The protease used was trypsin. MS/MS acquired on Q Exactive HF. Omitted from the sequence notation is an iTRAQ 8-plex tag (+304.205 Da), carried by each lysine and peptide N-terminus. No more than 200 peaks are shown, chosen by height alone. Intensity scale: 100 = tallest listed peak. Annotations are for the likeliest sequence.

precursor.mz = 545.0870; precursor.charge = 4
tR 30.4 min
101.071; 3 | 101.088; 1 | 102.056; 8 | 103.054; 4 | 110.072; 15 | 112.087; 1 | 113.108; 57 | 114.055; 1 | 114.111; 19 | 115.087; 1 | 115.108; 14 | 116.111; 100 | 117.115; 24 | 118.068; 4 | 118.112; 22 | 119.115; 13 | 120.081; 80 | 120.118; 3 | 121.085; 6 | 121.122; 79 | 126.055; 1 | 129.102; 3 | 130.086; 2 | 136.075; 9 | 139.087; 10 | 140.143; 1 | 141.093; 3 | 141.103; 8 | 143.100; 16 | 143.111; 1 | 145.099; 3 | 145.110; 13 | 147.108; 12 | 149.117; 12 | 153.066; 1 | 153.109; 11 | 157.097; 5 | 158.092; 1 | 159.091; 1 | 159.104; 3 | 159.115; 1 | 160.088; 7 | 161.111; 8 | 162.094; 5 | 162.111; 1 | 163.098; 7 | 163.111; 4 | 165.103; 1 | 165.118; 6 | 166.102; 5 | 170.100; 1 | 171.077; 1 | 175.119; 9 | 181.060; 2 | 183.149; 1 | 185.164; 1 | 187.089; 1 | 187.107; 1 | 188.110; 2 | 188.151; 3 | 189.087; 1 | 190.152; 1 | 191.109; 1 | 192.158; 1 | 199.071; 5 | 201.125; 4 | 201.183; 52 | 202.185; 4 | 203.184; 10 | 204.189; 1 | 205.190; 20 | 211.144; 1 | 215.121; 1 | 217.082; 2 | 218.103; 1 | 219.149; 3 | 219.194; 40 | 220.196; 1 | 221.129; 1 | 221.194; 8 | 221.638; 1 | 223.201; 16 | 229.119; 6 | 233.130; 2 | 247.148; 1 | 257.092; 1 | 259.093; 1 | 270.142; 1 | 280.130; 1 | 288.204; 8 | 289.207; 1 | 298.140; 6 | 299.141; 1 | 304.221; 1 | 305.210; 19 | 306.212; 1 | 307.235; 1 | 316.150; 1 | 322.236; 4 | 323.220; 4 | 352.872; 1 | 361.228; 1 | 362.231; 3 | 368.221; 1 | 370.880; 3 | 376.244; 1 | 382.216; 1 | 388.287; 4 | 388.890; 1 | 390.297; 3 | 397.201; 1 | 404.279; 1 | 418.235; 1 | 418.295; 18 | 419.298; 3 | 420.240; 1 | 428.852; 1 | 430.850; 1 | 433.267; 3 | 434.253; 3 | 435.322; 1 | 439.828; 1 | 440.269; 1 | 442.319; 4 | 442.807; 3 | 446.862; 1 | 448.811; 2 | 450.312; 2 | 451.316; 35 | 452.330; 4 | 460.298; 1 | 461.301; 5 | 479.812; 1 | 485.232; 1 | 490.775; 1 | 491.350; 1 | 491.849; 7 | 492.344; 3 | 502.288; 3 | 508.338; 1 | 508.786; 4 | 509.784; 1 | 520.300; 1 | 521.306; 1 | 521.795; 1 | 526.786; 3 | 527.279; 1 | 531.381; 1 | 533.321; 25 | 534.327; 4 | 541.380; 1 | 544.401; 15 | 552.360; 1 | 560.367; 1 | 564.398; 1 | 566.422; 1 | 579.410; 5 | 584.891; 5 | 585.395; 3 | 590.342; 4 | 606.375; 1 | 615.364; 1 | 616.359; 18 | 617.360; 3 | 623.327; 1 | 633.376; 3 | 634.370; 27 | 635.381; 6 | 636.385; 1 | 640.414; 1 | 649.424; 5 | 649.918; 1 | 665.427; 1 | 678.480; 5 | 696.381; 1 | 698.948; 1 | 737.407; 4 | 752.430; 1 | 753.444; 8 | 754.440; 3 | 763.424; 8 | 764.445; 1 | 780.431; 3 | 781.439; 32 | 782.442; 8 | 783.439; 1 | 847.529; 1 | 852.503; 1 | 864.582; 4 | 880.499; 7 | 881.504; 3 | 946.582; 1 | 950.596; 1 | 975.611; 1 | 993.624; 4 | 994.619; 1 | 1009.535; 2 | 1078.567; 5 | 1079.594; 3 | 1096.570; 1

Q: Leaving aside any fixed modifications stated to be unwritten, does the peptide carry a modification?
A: No, none to report.

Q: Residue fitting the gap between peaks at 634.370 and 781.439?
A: It works out to 147.069, which fits phenylalanine (F) (residue mass 147.068).

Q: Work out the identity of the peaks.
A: 451.316 (y(1)+) | 442.319 (y(2)++) | 491.849 (y(3)++) | 541.380 (y(4)++) | 584.891 (y(5)++) | 649.424 (y(6)++) | 698.948 (y(7)++) | 418.295 (b(1)+) | 533.321 (b(2)+) | 634.370 (b(3)+) | 781.439 (b(4)+) | 880.499 (b(5)+) | 1009.535 (b(6)+) | 1096.570 (b(7)+) | 640.414 (y(6)-H2O++) | 616.359 (b(3)-H2O+) | 763.424 (b(4)-H2O+) | 1078.567 (b(7)-H2O+) | 390.297 (a(1)+) | 606.375 (a(3)+) | 753.444 (a(4)+) | 298.140 (internal VES-H2O) | 316.150 (internal VES) | 102.056 (imm E) | 305.210 (cleaved tag) | 113.108 (reporter ion) | 114.111 (reporter ion) | 115.108 (reporter ion) | 116.111 (reporter ion) | 117.115 (reporter ion) | 118.112 (reporter ion) | 119.115 (reporter ion) | 120.118 (reporter ion) | 121.122 (reporter ion) | 299.141 (internal VES-H2O isotope) | 306.212 (cleaved tag isotope) | 419.298 (b(1)+ isotope) | 534.327 (b(2)+ isotope) | 585.395 (y(5)++ isotope) | 617.360 (b(3)-H2O+ isotope) | 754.440 (a(4)+ isotope) | 782.442 (b(4)+ isotope) | 783.439 (b(4)+ 2nd isotope) | 881.504 (b(5)+ isotope)

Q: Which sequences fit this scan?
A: LDTFVESVVKK (almost certain, 99%)

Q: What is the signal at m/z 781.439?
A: The peak at m/z 781.439 is b(4)+: the first 4 residues (LDTF), charge 1+.

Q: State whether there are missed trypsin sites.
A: Missed cleavages: 1; C-terminal to K10.